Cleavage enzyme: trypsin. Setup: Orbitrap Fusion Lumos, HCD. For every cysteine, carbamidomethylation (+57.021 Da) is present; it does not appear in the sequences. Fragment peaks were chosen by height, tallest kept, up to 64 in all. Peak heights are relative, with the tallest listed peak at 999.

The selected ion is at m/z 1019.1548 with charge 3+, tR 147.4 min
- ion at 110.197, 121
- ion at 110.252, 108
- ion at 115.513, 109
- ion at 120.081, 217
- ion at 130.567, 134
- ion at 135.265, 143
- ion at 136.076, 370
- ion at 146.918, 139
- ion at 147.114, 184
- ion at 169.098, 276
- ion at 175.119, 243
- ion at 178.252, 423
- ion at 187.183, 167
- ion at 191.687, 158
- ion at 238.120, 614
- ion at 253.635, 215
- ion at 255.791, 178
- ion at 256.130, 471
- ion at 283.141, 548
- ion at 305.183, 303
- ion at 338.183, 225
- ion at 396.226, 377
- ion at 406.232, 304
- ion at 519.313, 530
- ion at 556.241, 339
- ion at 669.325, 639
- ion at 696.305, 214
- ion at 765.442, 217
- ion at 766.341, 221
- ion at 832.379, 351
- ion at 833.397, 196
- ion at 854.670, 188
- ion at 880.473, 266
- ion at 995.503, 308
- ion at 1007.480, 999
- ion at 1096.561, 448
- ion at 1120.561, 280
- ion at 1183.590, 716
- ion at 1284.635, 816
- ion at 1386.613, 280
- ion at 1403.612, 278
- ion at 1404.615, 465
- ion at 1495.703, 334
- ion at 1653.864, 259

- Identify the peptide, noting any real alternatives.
  TGDPGQIYSFSSYPASITSTDDFVLTSAK (prob. 99%)

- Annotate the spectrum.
  - y1, 147.114
- y3, 305.183
- y4, 406.232
- y5, 519.313
- y7, 765.442
- y8, 880.473
- y9, 995.503
- y10, 1096.561
- y11, 1183.590
- y12, 1284.635
- b6, 556.241
- b7, 669.325
- b8, 832.379
- b13, 1403.612
- internal-PA, 169.098
- internal-PAS-18, 238.120
- internal-PAS, 256.130
- internal-PGQ, 283.141
- internal-PGQI, 396.226
- immonium F, 120.081
- immonium Y, 136.076
- b13 isotope, 1404.615

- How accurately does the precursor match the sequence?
  Calc. m/z 1019.1521, error +2.6 ppm.